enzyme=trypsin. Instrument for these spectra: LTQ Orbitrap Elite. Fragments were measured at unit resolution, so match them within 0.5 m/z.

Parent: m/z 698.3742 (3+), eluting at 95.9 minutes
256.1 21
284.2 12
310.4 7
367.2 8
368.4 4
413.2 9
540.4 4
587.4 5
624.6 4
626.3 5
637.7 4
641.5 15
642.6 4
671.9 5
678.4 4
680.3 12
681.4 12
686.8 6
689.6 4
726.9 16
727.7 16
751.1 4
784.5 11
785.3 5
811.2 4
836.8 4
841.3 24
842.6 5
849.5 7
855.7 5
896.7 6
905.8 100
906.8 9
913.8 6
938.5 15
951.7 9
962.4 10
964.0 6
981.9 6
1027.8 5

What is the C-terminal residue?
Arginine, i.e. R.

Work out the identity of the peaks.
540.4 [y9(2+)], 678.4 [y11(2+)], 726.9 [y12(2+)], 784.5 [y13(2+)], 841.3 [y14(2+)], 905.8 [y15(2+)], 962.4 [y16(2+)], 284.2 [b2], 413.2 [b3], 641.5 [b5], 256.1 [a2], 642.6 [b5+i]

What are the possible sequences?
[Carbamidomethyl]-LLEIDPYLKPFAADFQR - 85%

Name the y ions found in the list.
y9, y11, y12, y13, y14, y15 and y16.

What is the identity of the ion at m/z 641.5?
m/z 641.5 is b5: the first 5 residues (LLEID), charge 1+.